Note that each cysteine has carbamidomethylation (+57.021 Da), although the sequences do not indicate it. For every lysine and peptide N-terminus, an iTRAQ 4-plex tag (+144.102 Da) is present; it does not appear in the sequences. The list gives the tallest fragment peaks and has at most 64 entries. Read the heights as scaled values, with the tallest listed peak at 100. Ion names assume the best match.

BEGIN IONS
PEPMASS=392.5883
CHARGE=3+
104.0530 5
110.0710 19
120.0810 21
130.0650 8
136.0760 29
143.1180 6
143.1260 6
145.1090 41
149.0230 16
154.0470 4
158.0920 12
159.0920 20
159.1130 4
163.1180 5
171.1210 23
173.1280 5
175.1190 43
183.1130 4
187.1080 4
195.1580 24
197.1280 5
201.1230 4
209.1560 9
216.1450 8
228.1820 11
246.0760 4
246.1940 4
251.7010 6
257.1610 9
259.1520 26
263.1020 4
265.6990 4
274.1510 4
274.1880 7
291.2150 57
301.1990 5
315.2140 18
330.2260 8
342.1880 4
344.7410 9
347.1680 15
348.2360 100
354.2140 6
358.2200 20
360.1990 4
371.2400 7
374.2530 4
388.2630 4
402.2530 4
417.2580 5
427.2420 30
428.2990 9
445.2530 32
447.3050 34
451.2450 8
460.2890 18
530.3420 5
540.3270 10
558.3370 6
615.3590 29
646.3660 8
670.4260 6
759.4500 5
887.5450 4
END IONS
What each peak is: [(175.12, "y1"), (274.19, "y2"), (460.29, "y4"), (646.37, "y5"), (759.45, "y6"), (209.16, "b1^2"), (265.70, "b2^2"), (402.25, "b4^2"), (158.09, "y1-NH3"), (257.16, "y2-NH3"), (159.09, "W immonium"), (145.11, "intact tag")]
Peptide candidates:
* KLWSVVR | 0.95
Mods: only the fixed ones
Calculated monoisotopic mass: 1174.7430 Da
Mass error: +0.1 ppm
Matched intensity: 20%
Bonds covered: 6 of 6
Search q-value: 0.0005
Protein: Phosphorylase b kinase regulatory subunit beta (Phkb, Q7TSH2)
Position in protein: 769-775
Order not fixed by the main ion series: none
Probably co-isolated: NVSIGIVGK [z=3] - y1 291.22, y2 348.24, b2 358.22, b3 445.25, y3 447.31, b4 558.34, b5 615.36

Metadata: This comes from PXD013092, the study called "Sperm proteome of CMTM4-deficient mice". The sample comes from Mus musculus. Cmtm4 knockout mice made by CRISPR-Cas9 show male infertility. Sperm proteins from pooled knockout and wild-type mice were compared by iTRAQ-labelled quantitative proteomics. Sample conditions: material: sperm; itraq mix: Cmtm4 knockout and wild type. Proteolysis: trypsin. For these measurements the instrument was Q Exactive.